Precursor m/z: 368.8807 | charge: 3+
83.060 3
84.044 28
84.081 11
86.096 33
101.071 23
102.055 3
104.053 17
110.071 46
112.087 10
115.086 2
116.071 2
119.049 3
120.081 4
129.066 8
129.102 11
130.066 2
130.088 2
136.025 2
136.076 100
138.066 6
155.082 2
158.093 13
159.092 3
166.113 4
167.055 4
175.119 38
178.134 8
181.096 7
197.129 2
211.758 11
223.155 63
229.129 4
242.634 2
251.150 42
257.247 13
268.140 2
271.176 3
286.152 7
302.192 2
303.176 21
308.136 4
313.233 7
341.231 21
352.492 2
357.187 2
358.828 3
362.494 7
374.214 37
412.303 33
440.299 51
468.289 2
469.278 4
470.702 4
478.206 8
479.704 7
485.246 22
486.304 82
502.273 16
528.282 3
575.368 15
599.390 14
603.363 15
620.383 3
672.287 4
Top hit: RLAVYQAGAR (99%)
Modifications: none
Calculated mass: 1103.6200 Da
Mass error: +0.3 ppm
Matched intensity: 54%
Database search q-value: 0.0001
Measured neutral mass: 1103.620 Da
Residues whose order the peaks leave open: R1-A3, G8-A9
Assigned peaks:
83.060 3 ?
84.044 28 immonium Q-NH3
84.081 11 ?
86.096 33 immonium L/I
101.071 23 immonium Q
102.055 3 ?
104.053 17 ?
110.071 46 ?
112.087 10 immonium R-NH3
115.086 2 ?
116.071 2 ?
119.049 3 ?
120.081 4 ?
129.066 8 internal AG
129.102 11 ?
130.066 2 ?
130.088 2 ?
136.025 2 ?
136.076 100 immonium Y
138.066 6 ?
155.082 2 ?
158.093 13 y1-NH3+
159.092 3 ?
166.113 4 ?
167.055 4 ?
175.119 38 y1+
178.134 8 ?
181.096 7 ?
197.129 2 ?
211.758 11 ?
223.155 63 ?
229.129 4 y2-NH3+
242.634 2 ?
251.150 42 ?
257.247 13 ?
268.140 2 ?
271.176 3 ?
286.152 7 y3-NH3+
302.192 2 ?
303.176 21 y3+
308.136 4 ?
313.233 7 a3+
341.231 21 b3+
352.492 2 ?
357.187 2 y4-NH3+
358.828 3 ?
362.494 7 ?
374.214 37 y4+
412.303 33 a4+
440.299 51 b4+
468.289 2 ?
469.278 4 ?
470.702 4 ?
478.206 8 ?
479.704 7 ?
485.246 22 y5-NH3+
486.304 82 ?
502.273 16 y5+
528.282 3 ?
575.368 15 a5+
599.390 14 ?
603.363 15 b5+
620.383 3 ?
672.287 4 ?

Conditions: Sampled organism(s): Homo sapiens. Recorded for this sample: material: aortic valve leaflet; extract: 4 M guanidine hydrochloride extract (core matrisome), deglycosylated. Protease for the digest: trypsin. Recorded with HCD fragmentation (instrument: Q Exactive HF).